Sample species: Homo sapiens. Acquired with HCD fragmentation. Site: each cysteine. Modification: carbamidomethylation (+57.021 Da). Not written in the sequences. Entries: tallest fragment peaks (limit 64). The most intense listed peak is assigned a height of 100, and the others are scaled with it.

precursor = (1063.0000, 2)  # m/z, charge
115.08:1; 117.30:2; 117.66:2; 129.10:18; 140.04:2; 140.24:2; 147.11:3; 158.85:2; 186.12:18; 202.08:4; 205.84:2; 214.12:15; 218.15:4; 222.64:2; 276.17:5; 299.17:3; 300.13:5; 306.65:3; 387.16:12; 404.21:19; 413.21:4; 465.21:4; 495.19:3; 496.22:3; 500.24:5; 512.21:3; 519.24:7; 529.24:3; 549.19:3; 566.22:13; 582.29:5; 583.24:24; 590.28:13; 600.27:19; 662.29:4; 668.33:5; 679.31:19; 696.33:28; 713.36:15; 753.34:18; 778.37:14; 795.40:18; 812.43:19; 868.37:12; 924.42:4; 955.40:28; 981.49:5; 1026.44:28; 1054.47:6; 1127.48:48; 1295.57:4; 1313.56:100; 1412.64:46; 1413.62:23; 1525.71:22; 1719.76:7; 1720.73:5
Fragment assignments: {"129.10": "y(1)-H2O", "147.11": "y(1)", "186.12": "a(2)", "202.08": "int. SN", "214.12": "b(2)", "218.15": "y(2)", "299.17": "int. NAL", "300.13": "int. NNA", "387.16": "int. SNNA", "404.21": "y(4)", "413.21": "int. NNAL", "512.21": "b(5)-NH3", "519.24": "y(5)", "529.24": "b(5)", "583.24": "b(6)-NH3", "590.28": "y(6)", "600.27": "b(6)", "696.33": "b(7)-NH3", "713.36": "b(7)", "753.34": "y(7)", "795.40": "b(8)-NH3", "812.43": "b(8)", "868.37": "y(8)", "955.40": "y(9)", "981.49": "b(9)-NH3", "1026.44": "y(10)", "1054.47": "precursor-NH3++", "1127.48": "y(11)", "1295.57": "y(12)-H2O", "1313.56": "y(12)", "1412.64": "y(13)", "1525.71": "y(14)"}
Suggested sequence: NVSNNALVWTASDYADGEAK
Probability: 99%
Also possible: none
Elemental formula: C91H137N25O34
Mass error: +4.5 ppm
Intensity explained: 80%
Bond coverage: 15 of 19
Protein match: E3 SUMO-protein ligase RanBP2 (RANBP2, P49792)
Position in protein: 2997-3016
Protein's organism: Homo sapiens
Precursor neutral mass: 2123.985 Da
Order not shown by the fragments: N1-V2, S3-N5, G17-E18